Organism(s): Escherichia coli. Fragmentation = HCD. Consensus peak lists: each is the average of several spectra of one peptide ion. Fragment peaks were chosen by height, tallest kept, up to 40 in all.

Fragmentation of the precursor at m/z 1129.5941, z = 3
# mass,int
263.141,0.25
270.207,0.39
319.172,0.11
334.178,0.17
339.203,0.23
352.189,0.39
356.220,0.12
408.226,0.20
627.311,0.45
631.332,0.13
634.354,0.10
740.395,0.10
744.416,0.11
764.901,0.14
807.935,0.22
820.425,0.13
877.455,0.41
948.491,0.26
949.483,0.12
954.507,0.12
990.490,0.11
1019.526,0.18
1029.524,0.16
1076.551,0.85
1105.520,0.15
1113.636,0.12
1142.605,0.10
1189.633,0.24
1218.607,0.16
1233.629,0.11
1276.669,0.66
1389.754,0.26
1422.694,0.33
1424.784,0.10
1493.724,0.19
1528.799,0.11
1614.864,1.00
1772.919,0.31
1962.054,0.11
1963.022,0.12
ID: FNNAAIIKGAINWDLMPQISIGAAGWTTLGSR - 0.90
Modified residues: none | Monoisotopic mass: 3385.7605 Da | Explained intensity: 57% | Bonds covered: 13 of 31 | Source protein: Protease 7 (ompT, P09169) | Protein positions: 66-97 | Protein's organism: Escherichia coli
Annotated peaks:
- 1614.864: y16
- 1076.551: y11
- 1276.669: y13
- 877.455: y8
- 1772.919: b16
- 1389.754: y14
- 948.491: y9
- 1189.633: y12
- 339.203: internal PQI
- 807.935: y16++
- 1019.526: y10
- 764.901: b14++
- 820.425: y7
- 1113.636: b11
- 949.483: y9 M+1
- 1528.799: b14
- 319.172: y3
- 634.354: y6